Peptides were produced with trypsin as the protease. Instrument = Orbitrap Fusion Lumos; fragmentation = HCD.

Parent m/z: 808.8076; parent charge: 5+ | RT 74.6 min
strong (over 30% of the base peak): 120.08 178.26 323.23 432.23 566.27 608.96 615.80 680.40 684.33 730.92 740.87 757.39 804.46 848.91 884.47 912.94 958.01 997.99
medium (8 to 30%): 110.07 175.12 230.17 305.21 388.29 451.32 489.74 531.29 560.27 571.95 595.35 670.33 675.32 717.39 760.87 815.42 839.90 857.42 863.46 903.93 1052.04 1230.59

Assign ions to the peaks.
175.12 (y1), 531.29 (y4), 757.39 (y6), 595.35 (y7++), 680.40 (y9++), 730.92 (y10++), 804.46 (y11++), 884.47 (y12++), 958.01 (y13++), 1052.04 (y15++), 1230.59 (b8), 615.80 (b8++), 684.33 (b9++), 740.87 (b10++), 848.91 (b12++), 566.27 (b12+++), 912.94 (b13++), 608.96 (b13+++), 997.99 (b15++), 675.32 (b9-H2O++), 839.90 (b12-H2O++), 903.93 (b13-H2O++), 110.07 (H immonium), 120.08 (F immonium), 305.21 (intact tag)

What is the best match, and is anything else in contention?
(tmtpro)-EGSSHNWQHITDQIGMFC(cam)FTGLK(tmtpro)PEQVER (very strong, 99%)

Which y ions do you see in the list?
y1, y4, y6, y7, y9, y10, y11, y12, y13 and y15.